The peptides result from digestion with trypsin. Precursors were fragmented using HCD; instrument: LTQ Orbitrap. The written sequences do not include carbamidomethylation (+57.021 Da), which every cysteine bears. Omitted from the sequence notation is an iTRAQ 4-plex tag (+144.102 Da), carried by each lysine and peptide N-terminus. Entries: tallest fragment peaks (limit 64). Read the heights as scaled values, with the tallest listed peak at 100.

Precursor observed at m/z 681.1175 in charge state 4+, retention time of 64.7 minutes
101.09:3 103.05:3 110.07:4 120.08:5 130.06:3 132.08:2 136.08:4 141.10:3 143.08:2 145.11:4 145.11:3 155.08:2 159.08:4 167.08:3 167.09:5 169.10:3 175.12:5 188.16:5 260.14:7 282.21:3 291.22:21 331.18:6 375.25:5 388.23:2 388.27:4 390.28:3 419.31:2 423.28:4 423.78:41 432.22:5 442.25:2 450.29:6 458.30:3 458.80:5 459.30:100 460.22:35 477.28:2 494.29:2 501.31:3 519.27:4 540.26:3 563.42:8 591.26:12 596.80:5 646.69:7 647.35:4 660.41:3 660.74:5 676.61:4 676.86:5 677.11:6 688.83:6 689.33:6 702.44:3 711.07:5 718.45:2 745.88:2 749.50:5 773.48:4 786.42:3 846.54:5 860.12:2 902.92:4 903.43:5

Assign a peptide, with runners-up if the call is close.
DAEMPATEKDLAEDAPWKK (probable)

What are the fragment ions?
int. PA-CO 141.10 | whole tag 145.11 | int. PA 169.10 | b1 260.14 | y2^2 282.21 | y1 291.22 | b2 331.18 | y3^2 375.25 | int. KD 388.23 | y4^2 423.78 | a3 432.22 | y5^2 459.30 | b3 460.22 | int. KDL 501.31 | y2 563.42 | b4 591.26 | parent-H2O^4 676.61 | parent-NH3^4 676.86 | parent-NH3^4 iso1 677.11 | b10^2 688.83 | b10^2 iso1 689.33 | y15^3 711.07 | y3 749.50 | int. PATEKD 786.42 | y4 846.54 | b14^2 902.92 | b14^2 iso1 903.43

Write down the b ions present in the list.
b1, b2, b3, b4, b10 and b14.

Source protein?
Filamin-A (FLNA, P21333), residues 25 to 43.

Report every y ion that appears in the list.
y1, y2, y3, y4, y5 and y15.

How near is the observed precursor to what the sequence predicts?
Error +8.5 ppm vs. calculated m/z 681.1117.